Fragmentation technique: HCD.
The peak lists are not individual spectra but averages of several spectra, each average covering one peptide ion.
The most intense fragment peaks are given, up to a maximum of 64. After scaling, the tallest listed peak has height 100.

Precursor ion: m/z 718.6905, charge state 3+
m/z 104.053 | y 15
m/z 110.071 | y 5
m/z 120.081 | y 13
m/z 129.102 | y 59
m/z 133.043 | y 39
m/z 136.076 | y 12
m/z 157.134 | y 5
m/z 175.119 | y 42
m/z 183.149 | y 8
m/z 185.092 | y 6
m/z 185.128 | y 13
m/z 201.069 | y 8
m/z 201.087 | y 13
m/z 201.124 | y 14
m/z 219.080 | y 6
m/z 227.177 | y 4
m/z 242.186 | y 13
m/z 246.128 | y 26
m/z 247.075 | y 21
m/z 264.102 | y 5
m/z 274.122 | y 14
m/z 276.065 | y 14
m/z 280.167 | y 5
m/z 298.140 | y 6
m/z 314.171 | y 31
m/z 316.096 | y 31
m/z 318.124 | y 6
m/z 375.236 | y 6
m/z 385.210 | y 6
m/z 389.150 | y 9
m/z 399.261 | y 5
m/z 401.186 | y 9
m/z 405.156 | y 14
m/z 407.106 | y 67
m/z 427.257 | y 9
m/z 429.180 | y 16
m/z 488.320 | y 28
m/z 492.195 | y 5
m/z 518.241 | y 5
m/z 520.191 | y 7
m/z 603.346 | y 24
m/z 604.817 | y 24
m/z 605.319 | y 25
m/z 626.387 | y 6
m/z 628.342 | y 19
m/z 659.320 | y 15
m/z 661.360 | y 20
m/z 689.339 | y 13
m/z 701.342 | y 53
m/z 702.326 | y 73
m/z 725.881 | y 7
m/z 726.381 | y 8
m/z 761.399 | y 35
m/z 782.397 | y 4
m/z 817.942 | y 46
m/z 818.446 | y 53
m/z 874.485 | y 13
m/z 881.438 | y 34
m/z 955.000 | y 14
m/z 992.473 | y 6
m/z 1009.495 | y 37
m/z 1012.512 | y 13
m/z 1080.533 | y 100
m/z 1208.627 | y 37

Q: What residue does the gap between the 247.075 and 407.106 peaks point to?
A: With a residue mass of 160.031, cysteine (C) with carbamidomethylation matches the gap of 160.031.

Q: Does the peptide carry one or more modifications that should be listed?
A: Yes, specifically carbamidomethylation on C3.

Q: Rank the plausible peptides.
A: MDC[Carbamidomethyl]IIAEIKAQYDDIVTR - near certain

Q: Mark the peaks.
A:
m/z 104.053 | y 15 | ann imm M
m/z 110.071 | y 5 | ann ?
m/z 120.081 | y 13 | ann ?
m/z 129.102 | y 59 | ann ?
m/z 133.043 | y 39 | ann imm C(cam)
m/z 136.076 | y 12 | ann imm Y
m/z 157.134 | y 5 | ann int IA-CO
m/z 175.119 | y 42 | ann y1
m/z 183.149 | y 8 | ann ?
m/z 185.092 | y 6 | ann ?
m/z 185.128 | y 13 | ann int IA
m/z 201.069 | y 8 | ann ?
m/z 201.087 | y 13 | ann int AE
m/z 201.124 | y 14 | ann int VT
m/z 219.080 | y 6 | ann a2
m/z 227.177 | y 4 | ann int II
m/z 242.186 | y 13 | ann int IK
m/z 246.128 | y 26 | ann int C[Carbamidomethyl]I-CO
m/z 247.075 | y 21 | ann b2
m/z 264.102 | y 5 | ann ?
m/z 274.122 | y 14 | ann int C[Carbamidomethyl]I
m/z 276.065 | y 14 | ann int DC[Carbamidomethyl]
m/z 280.167 | y 5 | ann ?
m/z 298.140 | y 6 | ann ?
m/z 314.171 | y 31 | ann int IAE
m/z 316.096 | y 31 | ann ?
m/z 318.124 | y 6 | ann ?
m/z 375.236 | y 6 | ann y3
m/z 385.210 | y 6 | ann ?
m/z 389.150 | y 9 | ann int DC[Carbamidomethyl]I
m/z 399.261 | y 5 | ann ?
m/z 401.186 | y 9 | ann ?
m/z 405.156 | y 14 | ann ?
m/z 407.106 | y 67 | ann b3
m/z 427.257 | y 9 | ann int IIAE
m/z 429.180 | y 16 | ann ?
m/z 488.320 | y 28 | ann y4
m/z 492.195 | y 5 | ann a4
m/z 518.241 | y 5 | ann ?
m/z 520.191 | y 7 | ann b4
m/z 603.346 | y 24 | ann y5
m/z 604.817 | y 24 | ann y10^2+
m/z 605.319 | y 25 | ann y10^2+ isotope
m/z 626.387 | y 6 | ann ?
m/z 628.342 | y 19 | ann ?
m/z 659.320 | y 15 | ann ?
m/z 661.360 | y 20 | ann y11^2+
m/z 689.339 | y 13 | ann ?
m/z 701.342 | y 53 | ann y6-NH3
m/z 702.326 | y 73 | ann ?
m/z 725.881 | y 7 | ann y12^2+
m/z 726.381 | y 8 | ann y12^2+ isotope
m/z 761.399 | y 35 | ann y13^2+
m/z 782.397 | y 4 | ann ?
m/z 817.942 | y 46 | ann y14^2+
m/z 818.446 | y 53 | ann y14^2+ isotope
m/z 874.485 | y 13 | ann y15^2+
m/z 881.438 | y 34 | ann y7
m/z 955.000 | y 14 | ann ?
m/z 992.473 | y 6 | ann y8-NH3
m/z 1009.495 | y 37 | ann y8
m/z 1012.512 | y 13 | ann ?
m/z 1080.533 | y 100 | ann y9
m/z 1208.627 | y 37 | ann y10

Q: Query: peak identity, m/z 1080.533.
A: m/z 1080.533 is labelled y9, which refers to the last 9 residues (AQYDDIVTR), charge 1+.

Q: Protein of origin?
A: Keratin, type II cuticular Hb6 (KRT86, O43790), residues 271 to 288 (other genes whose proteins hold it: 1).

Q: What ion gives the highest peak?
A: At m/z 1080.533: y9, corresponding to the last 9 residues (AQYDDIVTR), charge 1+.

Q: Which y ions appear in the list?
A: y1, y3, y4, y5, y7, y8, y9, y10, y11, y12, y13, y14 and y15.